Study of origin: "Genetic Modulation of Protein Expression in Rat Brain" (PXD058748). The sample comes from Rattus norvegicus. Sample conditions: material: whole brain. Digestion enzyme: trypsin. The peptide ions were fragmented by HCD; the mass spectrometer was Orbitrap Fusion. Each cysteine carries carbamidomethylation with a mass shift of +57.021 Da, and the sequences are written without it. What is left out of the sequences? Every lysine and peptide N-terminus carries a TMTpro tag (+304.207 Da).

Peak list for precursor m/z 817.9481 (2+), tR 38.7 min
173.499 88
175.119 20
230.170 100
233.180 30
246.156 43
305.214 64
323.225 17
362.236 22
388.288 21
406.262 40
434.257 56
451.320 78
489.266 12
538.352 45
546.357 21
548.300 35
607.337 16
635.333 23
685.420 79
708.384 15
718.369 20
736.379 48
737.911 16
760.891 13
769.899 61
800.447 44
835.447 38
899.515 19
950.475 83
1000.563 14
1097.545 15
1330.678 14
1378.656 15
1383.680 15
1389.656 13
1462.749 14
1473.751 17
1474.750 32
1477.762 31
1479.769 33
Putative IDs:
  ENSTVDFSK 99%
Calculated mass: 1633.8808 Da; Mass error: +0.5 ppm; Share of listed intensity explained: 53%; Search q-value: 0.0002; Observed mass: 1633.882 Da
Annotated peaks: y1 = 451.32 | y2 = 538.35 | y3 = 685.42 | y4 = 800.45 | y5 = 899.52 | y6 = 1000.56 | b1 = 434.26 | b2 = 548.30 | b3 = 635.33 | b4 = 736.38 | b5 = 835.45 | b6 = 950.48 | b7 = 1097.55 | b4-H2O = 718.37 | a1 = 406.26 | a3 = 607.34 | a4 = 708.38 | intact tag = 305.21